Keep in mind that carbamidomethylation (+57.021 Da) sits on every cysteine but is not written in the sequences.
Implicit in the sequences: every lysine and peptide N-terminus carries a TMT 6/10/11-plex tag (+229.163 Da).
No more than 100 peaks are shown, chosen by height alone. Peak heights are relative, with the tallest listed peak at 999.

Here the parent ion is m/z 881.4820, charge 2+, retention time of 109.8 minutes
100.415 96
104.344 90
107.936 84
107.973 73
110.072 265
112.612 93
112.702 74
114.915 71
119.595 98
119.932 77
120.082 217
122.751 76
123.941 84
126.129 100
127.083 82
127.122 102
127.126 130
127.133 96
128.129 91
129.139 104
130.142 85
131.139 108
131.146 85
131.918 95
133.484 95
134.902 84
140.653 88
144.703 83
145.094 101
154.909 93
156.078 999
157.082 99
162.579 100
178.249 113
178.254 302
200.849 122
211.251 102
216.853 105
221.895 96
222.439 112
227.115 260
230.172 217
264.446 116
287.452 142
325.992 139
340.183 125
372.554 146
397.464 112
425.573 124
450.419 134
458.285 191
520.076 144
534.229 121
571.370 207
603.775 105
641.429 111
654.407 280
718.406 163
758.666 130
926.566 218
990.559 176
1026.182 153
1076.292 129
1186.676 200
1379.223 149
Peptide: VELM(+15.99)LTGFNLATAH
Confidence: 0.65
What each peak is:
- 110.07: imm. H
- 120.08: imm. F
- 126.13: reporter
- 127.12: reporter
- 127.13: reporter
- 127.13: reporter
- 128.13: reporter
- 129.14: reporter
- 130.14: reporter
- 131.14: reporter
- 131.15: reporter
- 156.08: y(1)
- 157.08: y(1)+i
- 227.12: y(2)
- 230.17: cleaved tag
- 458.29: b(2)
- 571.37: b(3)
- 654.41: b(4)-CH4SO
- 718.41: b(4)
- 1186.68: b(9)-CH4SO

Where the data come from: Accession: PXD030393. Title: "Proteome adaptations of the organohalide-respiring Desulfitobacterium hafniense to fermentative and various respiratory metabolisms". The sample was obtained from Desulfitobacterium hafniense DCB-2. Conditions of this sample: strain: DCB-2; material: cells; extract: OFF-Gel peptide fraction; fraction: 05. Digested with trypsin. Instrument: Orbitrap Fusion Lumos (fragmentation by HCD).